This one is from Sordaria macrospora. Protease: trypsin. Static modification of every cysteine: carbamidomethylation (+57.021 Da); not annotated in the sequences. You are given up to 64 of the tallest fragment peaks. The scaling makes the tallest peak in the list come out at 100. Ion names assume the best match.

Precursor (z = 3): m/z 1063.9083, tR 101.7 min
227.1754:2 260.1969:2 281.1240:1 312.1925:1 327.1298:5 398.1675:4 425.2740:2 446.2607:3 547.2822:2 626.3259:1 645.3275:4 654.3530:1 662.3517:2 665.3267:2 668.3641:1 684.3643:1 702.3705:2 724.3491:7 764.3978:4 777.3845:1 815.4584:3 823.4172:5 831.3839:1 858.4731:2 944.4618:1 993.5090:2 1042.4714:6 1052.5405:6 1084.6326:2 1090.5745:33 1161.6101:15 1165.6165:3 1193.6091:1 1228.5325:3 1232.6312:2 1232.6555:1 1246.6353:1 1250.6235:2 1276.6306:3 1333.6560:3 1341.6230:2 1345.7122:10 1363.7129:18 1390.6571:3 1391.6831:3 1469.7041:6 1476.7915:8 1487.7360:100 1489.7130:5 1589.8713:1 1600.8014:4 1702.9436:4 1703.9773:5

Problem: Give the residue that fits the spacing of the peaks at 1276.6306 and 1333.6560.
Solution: Subtraction gives 57.0254, which matches the residue mass of glycine (G) (57.0215).

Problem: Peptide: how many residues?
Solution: Its length is 31 residues.

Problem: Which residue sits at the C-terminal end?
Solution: K = lysine.

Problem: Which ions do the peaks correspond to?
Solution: 227.1754 [int LI]; 260.1969 [y2]; 312.1925 [int PTL]; 327.1298 [int PGGD]; 398.1675 [int PGGDA]; 425.2740 [int PTLI]; 446.2607 [y4]; 662.3517 [b7]; 724.3491 [y6]; 777.3845 [b8]; 823.4172 [y7]; 993.5090 [y9]; 1052.5405 [b10]; 1090.5745 [y10]; 1161.6101 [y11]; 1232.6312 [b12-18]; 1250.6235 [b12]; 1276.6306 [y12]; 1333.6560 [y13]; 1345.7122 [b13-18]; 1363.7129 [b13]; 1390.6571 [y14]; 1469.7041 [y15-18]; 1476.7915 [b14]; 1487.7360 [y15]; 1589.8713 [b15]; 1600.8014 [y16]

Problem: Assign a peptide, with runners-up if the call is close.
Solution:
- AVSTFGVDKFPTLILLPGGDAPGLVYDGEIK (99%)

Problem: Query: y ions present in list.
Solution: y2, y4, y6, y7, y9, y10, y11, y12, y13, y14, y15 and y16.

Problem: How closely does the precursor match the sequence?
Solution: The m/z should be 1063.9076 in theory, so the error is +0.7 ppm.